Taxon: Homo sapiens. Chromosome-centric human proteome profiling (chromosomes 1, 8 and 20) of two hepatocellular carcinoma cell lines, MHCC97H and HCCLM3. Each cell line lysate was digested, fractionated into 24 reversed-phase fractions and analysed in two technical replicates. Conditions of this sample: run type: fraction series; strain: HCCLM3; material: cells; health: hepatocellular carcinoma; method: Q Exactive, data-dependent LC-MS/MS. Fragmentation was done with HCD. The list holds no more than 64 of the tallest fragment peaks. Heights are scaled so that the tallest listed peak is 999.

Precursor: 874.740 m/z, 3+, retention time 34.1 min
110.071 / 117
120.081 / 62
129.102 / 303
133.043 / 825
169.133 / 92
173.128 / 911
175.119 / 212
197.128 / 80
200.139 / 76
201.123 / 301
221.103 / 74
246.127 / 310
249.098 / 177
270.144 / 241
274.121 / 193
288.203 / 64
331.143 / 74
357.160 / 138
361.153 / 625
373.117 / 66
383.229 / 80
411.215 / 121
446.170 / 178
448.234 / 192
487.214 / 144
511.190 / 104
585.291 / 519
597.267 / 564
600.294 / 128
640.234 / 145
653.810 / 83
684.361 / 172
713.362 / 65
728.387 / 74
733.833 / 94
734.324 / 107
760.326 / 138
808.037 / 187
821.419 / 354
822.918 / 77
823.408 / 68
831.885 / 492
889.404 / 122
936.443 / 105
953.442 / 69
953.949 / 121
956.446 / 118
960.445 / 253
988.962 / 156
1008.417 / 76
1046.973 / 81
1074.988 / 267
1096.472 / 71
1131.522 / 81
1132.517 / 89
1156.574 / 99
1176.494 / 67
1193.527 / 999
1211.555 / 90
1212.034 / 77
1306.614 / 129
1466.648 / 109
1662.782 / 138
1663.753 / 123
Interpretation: SIC(cam)LGDAKDPVC(cam)LPC(cam)DHVHC(cam)LR, 99%
Mods: carbamidomethylation on C3, carbamidomethylation on C12, carbamidomethylation on C15 and carbamidomethylation on C20
Theoretical neutral mass: 2621.1971 Da
From protein: E3 ubiquitin-protein ligase RNF213 (RNF213, Q63HN8)
Location: 3998-4019
Precursor neutral mass: 2621.198 Da
Order not fixed by the main ion series: S1-I2, G5-D6, P10-V11
Marked peaks:
ion	m/z
immonium H	110.071
immonium C(cam)	133.043
PV-28 internal	169.133
a2	173.128
y1	175.119
PV internal	197.128
AK internal	200.139
b2	201.123
IC(cam)-28 internal	246.127
IC(cam) internal	274.121
y2	288.203
C(cam)LG internal	331.143
PVC(cam) internal	357.160
b3	361.153
PC(cam)D internal	373.117
y6(2+)	411.215
C(cam)LGD internal	446.170
y3	448.234
y4	585.291
y9(2+)	597.267
y10(2+)	653.810
y5	684.361
y11(2+)	733.833
y20(3+)	808.037
y6	821.419
y13(2+)	831.885
y14(2+)	889.404
y7	936.443
y15(2+)	953.442
y15(2+) isotope	953.949
b9	960.445
y16(2+)	988.962
y18(2+)	1074.988
y8	1096.472
y19(2+)	1131.522
b11	1156.574
y9-17	1176.494
y9	1193.527
y20(2+)	1211.555
y10	1306.614
y11	1466.648